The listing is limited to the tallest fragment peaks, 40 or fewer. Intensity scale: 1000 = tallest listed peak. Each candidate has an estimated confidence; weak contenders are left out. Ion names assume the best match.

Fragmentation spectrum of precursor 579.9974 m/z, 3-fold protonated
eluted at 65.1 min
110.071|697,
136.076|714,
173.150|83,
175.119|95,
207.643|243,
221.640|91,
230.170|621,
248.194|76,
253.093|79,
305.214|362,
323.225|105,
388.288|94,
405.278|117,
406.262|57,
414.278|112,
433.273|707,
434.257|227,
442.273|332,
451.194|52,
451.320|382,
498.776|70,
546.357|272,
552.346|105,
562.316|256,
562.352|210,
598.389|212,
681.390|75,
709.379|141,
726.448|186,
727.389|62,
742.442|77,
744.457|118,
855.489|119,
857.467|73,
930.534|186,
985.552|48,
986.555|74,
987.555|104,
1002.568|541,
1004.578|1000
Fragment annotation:
mz,ion
451.320,y1+ +K(tmtpro)
742.442,y3+ +YQ
857.467,y4+ +D
433.273,b1+ +(tmtpro)-Q
546.357,b2+ +I
744.457,b4+ +PT
498.776,b6++ +HD
562.352,y2-NH3+
726.448,b4-H2O+
405.278,a1+
451.194,int(PTHD)
110.071,immonium H
136.076,immonium Y
305.214,tag ion
Leading candidate: (tmtpro)-QIPTHDYQK(tmtpro), probability 99%
Elemental formula: C66[13C]14H126N16[15N]4O22 | Mass error: -0.2 ppm | Share of listed intensity explained: 44% | Backbone bonds with an ion: 6 of 8 | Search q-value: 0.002 | Protein match: E3 ubiquitin-protein ligase RNF167 (RNF167, Q9H6Y7) | Residues: 215-223 | Species: Homo sapiens | Order taken from the database: P3-T4, Y7-Q8

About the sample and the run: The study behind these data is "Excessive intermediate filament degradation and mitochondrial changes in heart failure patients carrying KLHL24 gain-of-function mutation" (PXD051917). Sample species: Homo sapiens. The protein sample was treated with trypsin for digestion. Data were collected with HCD fragmentation on Orbitrap Exploris 480.